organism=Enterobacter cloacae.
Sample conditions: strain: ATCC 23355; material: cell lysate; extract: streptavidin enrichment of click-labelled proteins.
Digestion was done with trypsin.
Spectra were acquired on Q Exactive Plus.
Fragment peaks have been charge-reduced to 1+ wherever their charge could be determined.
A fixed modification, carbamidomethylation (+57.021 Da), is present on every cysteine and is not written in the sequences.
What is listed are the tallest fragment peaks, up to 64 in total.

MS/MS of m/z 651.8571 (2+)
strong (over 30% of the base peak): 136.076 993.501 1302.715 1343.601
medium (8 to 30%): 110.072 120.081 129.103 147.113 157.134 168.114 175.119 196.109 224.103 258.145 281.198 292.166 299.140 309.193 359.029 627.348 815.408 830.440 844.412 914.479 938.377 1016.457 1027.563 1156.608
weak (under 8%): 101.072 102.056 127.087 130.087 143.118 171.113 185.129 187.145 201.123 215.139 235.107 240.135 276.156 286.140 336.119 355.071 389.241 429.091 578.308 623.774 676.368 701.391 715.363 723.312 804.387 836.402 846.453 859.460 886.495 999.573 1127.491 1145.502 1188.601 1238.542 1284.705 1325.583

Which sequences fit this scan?
* LRELDMGVLEK (prob. 99%)

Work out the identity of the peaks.
- 1302.715: p
- 914.479: b8
- 129.103: y1-H2O
- 147.113: y1
- 1027.563: b9
- 815.408: b7
- 1156.608: b10
- 627.348: b5
- 258.145: y2-H2O
- 130.087: y1-NH3
- 102.056: immonium E
- 676.368: y6
- 276.156: y2
- 389.241: y3
- 999.573: a9

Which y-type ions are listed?
y1, y2, y3 and y6.

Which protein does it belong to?
Phosphoglycerate mutase (cobC, A0A377M8J8), residues 80 to 90 (not unique: other genes encoding it, 1).

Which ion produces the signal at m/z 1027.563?
m/z 1027.563 represents b9, namely the first 9 residues (LRELDMGVL), charge 1+.

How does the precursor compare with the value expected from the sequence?
The error is -1.3 ppm, given a calculated m/z of 651.8579.